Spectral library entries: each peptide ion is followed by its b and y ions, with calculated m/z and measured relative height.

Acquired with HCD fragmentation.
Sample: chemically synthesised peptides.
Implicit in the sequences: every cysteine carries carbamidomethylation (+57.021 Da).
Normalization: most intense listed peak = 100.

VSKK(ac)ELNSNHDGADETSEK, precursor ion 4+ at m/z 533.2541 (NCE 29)
147.113; 9 "y1",
187.108; 2 "b2",
276.155; 1 "y2",
307.679; 3 "b5++",
363.187; 6 "y3",
432.218; 3 "b11+++",
451.225; 3 "b12+++",
464.235; 13 "y4",
485.308; 1 "b4",
513.246; 3 "b14+++",
544.728; 7 "y10++",
556.260; 1 "b15+++",
593.278; 7 "y5",
601.750; 1 "y11++",
605.938; 1 "y16+++",
614.351; 7 "b5",
645.266; 12 "y12++",
648.636; 16 "y17+++",
676.334; 3 "b12++",
677.647; 100 "y18+++",
702.287; 24 "y13++",
708.305; 8 "y6",
711.852; 2 "b13++",
758.829; 10 "y14++",
769.366; 8 "b14++",
779.342; 3 "y7",
823.350; 5 "y15++",
833.887; 3 "b15++",
836.363; 11 "y8",
908.403; 13 "y16++",
951.390; 9 "y9",
1088.449; 1 "y10"

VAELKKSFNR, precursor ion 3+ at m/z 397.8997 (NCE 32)
171.113; 12 "b2",
175.119; 13 "y1",
289.162; 5 "y2",
300.155; 1 "b3",
326.182; 4 "y5++",
390.230; 23 "y6++",
436.230; 12 "y3",
446.772; 24 "y7++",
511.293; 12 "y8++",
523.262; 75 "y4",
546.812; 55 "y9++",
651.357; 100 "y5",
779.452; 35 "y6",
892.536; 13 "y7"

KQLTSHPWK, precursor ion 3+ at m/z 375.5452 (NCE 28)
147.113; 18 "y1",
215.626; 24 "y3++",
327.672; 4 "y5++",
333.192; 32 "y2",
348.195; 8 "b6++",
378.195; 9 "y6++",
396.722; 2 "b7++",
430.245; 100 "y3",
434.737; 11 "y7++",
471.293; 2 "b4",
489.761; 28 "b8++",
498.767; 9 "y8++",
558.325; 13 "b5",
567.304; 7 "y4",
654.336; 13 "y5",
695.383; 10 "b6",
755.383; 22 "y6",
868.468; 4 "y7"